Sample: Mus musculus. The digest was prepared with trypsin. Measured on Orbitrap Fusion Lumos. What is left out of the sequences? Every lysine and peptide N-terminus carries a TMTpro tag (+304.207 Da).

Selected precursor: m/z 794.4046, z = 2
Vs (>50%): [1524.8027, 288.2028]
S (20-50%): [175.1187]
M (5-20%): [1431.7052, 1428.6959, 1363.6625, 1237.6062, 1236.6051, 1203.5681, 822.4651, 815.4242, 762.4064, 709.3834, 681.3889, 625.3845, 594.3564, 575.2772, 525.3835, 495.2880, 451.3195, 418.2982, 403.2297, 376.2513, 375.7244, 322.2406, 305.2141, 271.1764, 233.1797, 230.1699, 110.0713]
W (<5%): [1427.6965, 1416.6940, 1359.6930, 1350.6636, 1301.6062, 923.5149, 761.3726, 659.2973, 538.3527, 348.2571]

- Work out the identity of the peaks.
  {"175.1187": "y1", "288.2028": "y2", "403.2297": "y3", "495.2880": "b1", "594.3564": "b2", "709.3834": "b3", "822.4651": "b4", "923.5149": "b5", "271.1764": "y2-17", "815.4242": "y7-64", "1236.6051": "b8-64", "681.3889": "a3", "762.4064": "prec-64^2+", "305.2141": "whole tag"}

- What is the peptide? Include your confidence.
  {"W(kyn)VDLTM(ox)DDIR": "strong"}

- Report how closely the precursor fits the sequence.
  Theory gives m/z 794.4040; the error is then +0.7 ppm.

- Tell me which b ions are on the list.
  b1, b2, b3, b4 and b5.